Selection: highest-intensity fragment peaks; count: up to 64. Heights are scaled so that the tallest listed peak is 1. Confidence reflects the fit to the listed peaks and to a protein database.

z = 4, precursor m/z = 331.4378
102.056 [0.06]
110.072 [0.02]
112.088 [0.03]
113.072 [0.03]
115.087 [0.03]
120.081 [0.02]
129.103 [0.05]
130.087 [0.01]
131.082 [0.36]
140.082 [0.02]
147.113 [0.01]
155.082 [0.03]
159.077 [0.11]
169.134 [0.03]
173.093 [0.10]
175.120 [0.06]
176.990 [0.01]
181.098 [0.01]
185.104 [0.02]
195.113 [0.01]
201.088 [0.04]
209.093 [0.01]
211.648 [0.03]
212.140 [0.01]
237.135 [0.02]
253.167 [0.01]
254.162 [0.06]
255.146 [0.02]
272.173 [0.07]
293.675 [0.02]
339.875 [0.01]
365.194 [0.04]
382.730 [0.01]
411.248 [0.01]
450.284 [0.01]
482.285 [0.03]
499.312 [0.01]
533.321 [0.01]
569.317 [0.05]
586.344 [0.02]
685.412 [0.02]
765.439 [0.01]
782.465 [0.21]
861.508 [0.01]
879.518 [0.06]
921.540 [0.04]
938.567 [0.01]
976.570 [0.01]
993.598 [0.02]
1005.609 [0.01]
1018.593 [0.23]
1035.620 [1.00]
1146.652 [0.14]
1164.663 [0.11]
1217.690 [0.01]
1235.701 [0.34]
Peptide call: SAEPRPVSARPR - 0.99
Mods: none
Elemental formula: C55H95N21O17
Neutral mass: 1321.722 Da
Matched peaks:
Imm-E: 102.056
Imm-R-NH3: 112.088
a(2): 131.082
b(2): 159.077
int AE-CO: 173.093
y(1): 175.120
int AE: 201.088
y(2)-H2O: 254.162
y(2)-NH3: 255.146
y(2): 272.173
y(5)^2: 293.675
y(7)-H2O^2: 382.730
y(3)-NH3: 411.248
int PRPV: 450.284
y(4)-NH3: 482.285
y(4): 499.312
y(5)-NH3: 569.317
y(5): 586.344
y(6): 685.412
y(7)-NH3: 765.439
y(7): 782.465
y(8)-NH3: 921.540
y(8): 938.567
y(9)-NH3: 1018.593
y(9): 1035.620
y(10)-H2O: 1146.652
y(10): 1164.663
y(11)-H2O: 1217.690
y(11): 1235.701

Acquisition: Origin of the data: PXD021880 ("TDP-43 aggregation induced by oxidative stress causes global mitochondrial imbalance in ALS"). Organism: Mus musculus. The peptides result from digestion with trypsin. Acquisition was done on Q Exactive HF. Peaks come from MaxQuant's processed lists, in which most multiply charged fragments are given as 1+.